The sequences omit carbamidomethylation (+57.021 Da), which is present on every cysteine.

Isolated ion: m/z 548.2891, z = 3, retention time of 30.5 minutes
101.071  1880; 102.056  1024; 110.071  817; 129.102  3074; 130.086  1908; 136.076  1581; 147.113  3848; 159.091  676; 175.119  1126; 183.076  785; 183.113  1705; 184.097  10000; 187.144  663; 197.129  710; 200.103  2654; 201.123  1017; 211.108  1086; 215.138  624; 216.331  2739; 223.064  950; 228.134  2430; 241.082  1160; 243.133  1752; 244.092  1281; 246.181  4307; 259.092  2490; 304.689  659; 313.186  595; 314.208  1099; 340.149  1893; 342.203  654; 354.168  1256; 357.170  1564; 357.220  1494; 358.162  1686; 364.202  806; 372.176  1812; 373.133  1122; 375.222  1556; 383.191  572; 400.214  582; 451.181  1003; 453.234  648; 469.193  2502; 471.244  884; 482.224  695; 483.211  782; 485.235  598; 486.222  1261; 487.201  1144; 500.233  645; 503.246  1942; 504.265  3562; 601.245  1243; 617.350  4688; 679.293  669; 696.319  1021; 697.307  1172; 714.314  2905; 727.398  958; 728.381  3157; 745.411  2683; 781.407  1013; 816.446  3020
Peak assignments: immonium Q at 101.07 | immonium E at 102.06 | y_1-H2O at 129.10 | y_1-NH3 at 130.09 | y_1 at 147.11 | internal AQ at 200.10 | b_2-NH3 at 211.11 | internal LE-CO at 215.14 | b_2 at 228.13 | internal EE-H2O at 241.08 | internal LE at 243.13 | internal NE at 244.09 | y_2 at 246.18 | internal EE at 259.09 | internal IAQ at 313.19 | internal K(+100.02)I-CO at 314.21 | b_3-NH3 at 340.15 | internal K(+100.02)I at 342.20 | internal LEE-H2O at 354.17 | internal EK(+100.02) at 358.16 | y_6-H2O²⁺ at 364.20 | internal LEE at 372.18 | internal NEE at 373.13 | y_3 at 375.22 | y_7-NH3²⁺ at 400.21 | internal EK(+100.02)I-H2O at 453.23 | b_4-NH3 at 469.19 | internal EK(+100.02)I at 471.24 | b_4 at 486.22 | internal EEK(+100.02) at 487.20 | internal QLEE at 500.23 | y_4 at 504.27 | internal NEEK(+100.02) at 601.25 | y_5 at 617.35 | b_5-H2O at 696.32 | b_5-NH3 at 697.31 | y_6-H2O at 727.40 | y_6-NH3 at 728.38 | y_6 at 745.41 | y_7 at 816.45
Likeliest peptide: LNEEK(+100.02)IAQLEEVK
Reliability: 0.99
Calculated mass: 1641.8461 Da; Share of listed intensity explained: 66%; Backbone bonds with an ion: 9 of 12; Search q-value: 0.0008; Source protein: ATP synthase peripheral stalk subunit b, mitochondrial (Atp5pb, Q9CQQ7); Taxon: Mus musculus; Precursor neutral mass: 1641.845 Da; Order not fixed by the main ion series: L1-N2, K5-I6

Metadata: The sample material stems from Mus musculus. Conditions of this sample: strain: C57BL/6; material: brain tissue; treatment: sham (saline injection); time: 3 days after surgery; extract: succinyllysine-enriched peptides. Digested with trypsin. Spectra from Q Exactive HF, fragmentation method HCD.